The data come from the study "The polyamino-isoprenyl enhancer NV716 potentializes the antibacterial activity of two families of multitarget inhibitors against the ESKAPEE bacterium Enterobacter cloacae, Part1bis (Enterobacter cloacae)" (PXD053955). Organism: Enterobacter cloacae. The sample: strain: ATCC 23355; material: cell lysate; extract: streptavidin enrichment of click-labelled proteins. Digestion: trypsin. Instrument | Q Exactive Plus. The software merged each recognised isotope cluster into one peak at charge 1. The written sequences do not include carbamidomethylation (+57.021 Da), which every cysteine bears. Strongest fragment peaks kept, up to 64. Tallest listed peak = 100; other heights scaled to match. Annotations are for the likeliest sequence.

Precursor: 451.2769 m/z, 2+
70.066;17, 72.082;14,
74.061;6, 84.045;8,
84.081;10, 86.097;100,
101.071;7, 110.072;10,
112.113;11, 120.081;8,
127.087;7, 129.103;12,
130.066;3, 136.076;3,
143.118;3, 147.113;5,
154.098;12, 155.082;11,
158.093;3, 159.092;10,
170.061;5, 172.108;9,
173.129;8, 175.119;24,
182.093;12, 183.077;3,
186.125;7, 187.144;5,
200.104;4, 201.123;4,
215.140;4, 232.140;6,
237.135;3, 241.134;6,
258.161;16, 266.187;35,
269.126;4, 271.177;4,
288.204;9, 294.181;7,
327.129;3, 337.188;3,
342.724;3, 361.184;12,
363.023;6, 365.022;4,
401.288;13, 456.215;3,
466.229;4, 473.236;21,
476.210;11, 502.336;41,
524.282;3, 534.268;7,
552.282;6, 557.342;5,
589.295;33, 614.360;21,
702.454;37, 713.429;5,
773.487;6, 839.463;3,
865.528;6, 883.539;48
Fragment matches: 175.119: y1 +R, 288.204: y2 +L, 401.288: y3 +L, 502.336: y4 +T, 702.454: y6 +SL, 773.487: y7 +A, 200.104: b2 +QA, 158.093: y1-NH3, 271.177: y2-NH3, 342.724: y6-H2O++, 182.093: b2-H2O, 183.077: b2-NH3, 269.126: b3-H2O, 101.071: a1, 172.108: a2, 173.129: SL-CO internal, 187.144: LT-CO internal, 201.123: SL internal, 215.140: LT internal, 74.061: Imm-T, 84.045: Imm-Q-NH3, 86.097: Imm-L/I
Match: QASLTLLR
Confidence: near certain
PTMs: none | Molecular formula: C39H72N12O12 | Theoretical neutral mass: 900.5393 Da | Error: -0.0 ppm | Matched intensity: 42% | Cleavages seen: 6 of 7 | Precursor neutral mass: 900.539 Da